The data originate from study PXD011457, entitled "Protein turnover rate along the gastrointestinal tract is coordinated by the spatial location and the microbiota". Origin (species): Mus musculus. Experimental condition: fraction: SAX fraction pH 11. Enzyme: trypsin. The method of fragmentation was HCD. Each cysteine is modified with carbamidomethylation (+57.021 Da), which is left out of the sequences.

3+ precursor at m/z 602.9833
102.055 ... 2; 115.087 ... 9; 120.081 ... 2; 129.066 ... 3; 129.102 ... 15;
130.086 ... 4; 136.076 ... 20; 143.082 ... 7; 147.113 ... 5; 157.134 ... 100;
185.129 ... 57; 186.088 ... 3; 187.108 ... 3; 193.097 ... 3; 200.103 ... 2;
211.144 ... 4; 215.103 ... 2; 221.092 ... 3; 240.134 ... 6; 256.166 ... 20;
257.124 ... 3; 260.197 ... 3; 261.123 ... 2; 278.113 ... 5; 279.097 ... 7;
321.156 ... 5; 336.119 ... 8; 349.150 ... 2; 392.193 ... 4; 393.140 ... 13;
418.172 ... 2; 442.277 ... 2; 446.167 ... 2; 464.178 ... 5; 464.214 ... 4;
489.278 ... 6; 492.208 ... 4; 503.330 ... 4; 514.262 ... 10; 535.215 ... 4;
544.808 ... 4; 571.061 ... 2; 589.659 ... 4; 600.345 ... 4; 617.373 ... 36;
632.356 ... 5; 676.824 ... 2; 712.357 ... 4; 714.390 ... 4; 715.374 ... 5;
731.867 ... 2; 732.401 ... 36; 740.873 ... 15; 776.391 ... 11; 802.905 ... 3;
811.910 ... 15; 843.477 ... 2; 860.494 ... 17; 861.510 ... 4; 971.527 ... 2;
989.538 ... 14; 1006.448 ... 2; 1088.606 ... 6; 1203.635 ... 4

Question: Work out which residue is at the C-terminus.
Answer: It is lysine (K).

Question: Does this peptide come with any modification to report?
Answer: Yes. Mods: deamidation on N12.

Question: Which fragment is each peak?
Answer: 102.055 -> Imm-E, 115.087 -> int(AA-CO), 129.066 -> int(AG), 129.102 -> y1-H2O, 130.086 -> y1-NH3, 136.076 -> Imm-Y, 143.082 -> int(AA), 147.113 -> y1, 157.134 -> a2, 185.129 -> b2, 186.088 -> int(AGG), 187.108 -> int(DV-CO), 193.097 -> int(GY-CO), 200.103 -> int(AAG), 215.103 -> int(DV), 221.092 -> int(GY), 256.166 -> b3, 257.124 -> int(AAGG), 260.197 -> y2, 278.113 -> int(GGY), 279.097 -> int(YD), 336.119 -> int(GYD), 349.150 -> int(AGGY), 393.140 -> int(GGYD), 503.330 -> y4, 544.808 -> y9^2, 600.345 -> y5-NH3, 617.373 -> y5, 712.357 -> y12^2, 714.390 -> y6-H2O, 715.374 -> y6-NH3, 731.867 -> y13-H2O^2, 732.401 -> y6, 740.873 -> y13^2, 776.391 -> y14^2, 802.905 -> y15-H2O^2, 811.910 -> y15^2, 860.494 -> y7, 971.527 -> y8-H2O, 989.538 -> y8, 1088.606 -> y9, 1203.635 -> y10

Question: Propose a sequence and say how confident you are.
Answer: ALAAGGYDVEKN[Deamidated]NSRIK - 0.95; alternatively ALAAGGYDVEKNN[Deamidated]SRIK - 0.05

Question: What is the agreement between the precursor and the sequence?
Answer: The theoretical m/z is 602.9830, which gives an error of +0.5 ppm.

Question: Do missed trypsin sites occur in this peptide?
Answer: 2 left uncut: after K11 and R15.